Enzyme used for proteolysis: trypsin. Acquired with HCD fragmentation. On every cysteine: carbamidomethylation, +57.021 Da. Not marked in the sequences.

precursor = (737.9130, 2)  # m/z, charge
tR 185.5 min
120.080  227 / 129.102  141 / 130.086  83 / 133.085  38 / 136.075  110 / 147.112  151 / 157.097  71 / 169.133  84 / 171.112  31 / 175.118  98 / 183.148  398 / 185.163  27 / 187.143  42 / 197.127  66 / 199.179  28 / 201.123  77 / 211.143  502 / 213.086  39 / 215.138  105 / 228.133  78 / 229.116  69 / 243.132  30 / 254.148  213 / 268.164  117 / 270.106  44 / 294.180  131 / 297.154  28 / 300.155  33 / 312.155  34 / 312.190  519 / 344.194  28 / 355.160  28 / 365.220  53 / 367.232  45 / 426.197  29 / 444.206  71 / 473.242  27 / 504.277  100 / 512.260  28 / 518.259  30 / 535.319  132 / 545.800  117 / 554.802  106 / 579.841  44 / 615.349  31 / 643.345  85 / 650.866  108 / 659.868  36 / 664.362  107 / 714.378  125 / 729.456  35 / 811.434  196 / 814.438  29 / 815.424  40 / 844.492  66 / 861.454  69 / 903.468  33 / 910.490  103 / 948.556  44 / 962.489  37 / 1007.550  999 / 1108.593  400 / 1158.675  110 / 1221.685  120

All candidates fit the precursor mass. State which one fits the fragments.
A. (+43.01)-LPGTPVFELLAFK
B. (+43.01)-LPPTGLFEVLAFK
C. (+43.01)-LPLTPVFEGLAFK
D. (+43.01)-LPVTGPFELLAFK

Answer: C
Totals of matched b and y ions: 7 for A, 7 for B, 16 for C and 7 for D.

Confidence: 0.99
Ions assigned:
ion	m/z
imm F	120.080
a1	129.102
y1-NH3	130.086
y1	147.112
b1	157.097
int. PV-CO	169.133
int. GL	171.112
int. PL-CO	183.148
int. LT-CO	187.143
int. PV	197.127
int. PL	211.143
int. LT	215.138
b2	254.148
y2	294.180
int. EGL	300.155
int. PLT	312.190
int. PVF	344.194
y3	365.220
b3	367.232
y9++	504.277
y5	535.319
y10-H2O++	545.800
y10++	554.802
int. PVFEGL	643.345
y12-H2O++	650.866
y12++	659.868
y6	664.362
y7	811.434
y8	910.490
y9	1007.550
y10	1108.593
y11	1221.685